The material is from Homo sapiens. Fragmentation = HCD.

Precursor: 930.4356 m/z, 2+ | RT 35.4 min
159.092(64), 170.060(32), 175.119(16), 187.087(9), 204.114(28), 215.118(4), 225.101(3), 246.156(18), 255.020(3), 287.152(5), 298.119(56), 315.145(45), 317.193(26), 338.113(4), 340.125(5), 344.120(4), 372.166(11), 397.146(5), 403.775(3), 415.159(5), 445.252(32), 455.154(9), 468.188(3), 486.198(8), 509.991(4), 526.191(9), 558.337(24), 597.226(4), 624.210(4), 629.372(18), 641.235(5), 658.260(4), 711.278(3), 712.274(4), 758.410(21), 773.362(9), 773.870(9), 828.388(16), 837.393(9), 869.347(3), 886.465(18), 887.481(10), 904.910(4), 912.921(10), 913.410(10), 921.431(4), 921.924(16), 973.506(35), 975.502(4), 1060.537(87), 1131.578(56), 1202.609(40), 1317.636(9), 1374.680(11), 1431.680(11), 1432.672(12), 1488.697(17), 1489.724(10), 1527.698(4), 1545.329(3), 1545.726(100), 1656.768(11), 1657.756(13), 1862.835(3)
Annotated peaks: 175.119 -> y_1; 246.156 -> y_2; 317.193 -> y_3; 445.252 -> y_4; 558.337 -> y_5; 629.372 -> y_6; 758.410 -> y_7; 886.465 -> y_8; 973.506 -> y_9; 1060.537 -> y_10; 1131.578 -> y_11; 1202.609 -> y_12; 1317.636 -> y_13; 1431.680 -> y_15; 1488.697 -> y_16; 1545.726 -> y_17; 773.362 -> y_17 2+; 837.393 -> y_18 2+; 315.145 -> b_2; 372.166 -> b_3; 658.260 -> b_7; 1527.698 -> y_17-H2O; 1656.768 -> y_18-NH3; 828.388 -> y_18-H2O 2+; 298.119 -> b_2-NH3; 641.235 -> b_7-NH3; 711.278 -> b_8-H2O; 712.274 -> b_8-NH3; 869.347 -> b_10-H2O; 287.152 -> a_2; 921.431 -> p-H2O 2+; 921.924 -> p-NH3 2+; 159.092 -> Imm-W; 773.870 -> y_17 2+ M+1; 1432.672 -> y_15 M+1
Top candidate: WQGGGGDAASSQEALQAAR, probability 99%
Modifications: none
Chemical formula: C76H118N26O29
Calculated monoisotopic mass: 1858.8558 Da
Precursor mass error: +0.5 ppm
Explained intensity: 79%
Bond coverage: 17 of 18
Protein: Trafficking protein particle complex subunit 11 (TRAPPC11, Q7Z392)
Residues: 703-721
Organism: Homo sapiens
Precursor neutral mass: 1858.857 Da
Residues whose order the peaks leave open: none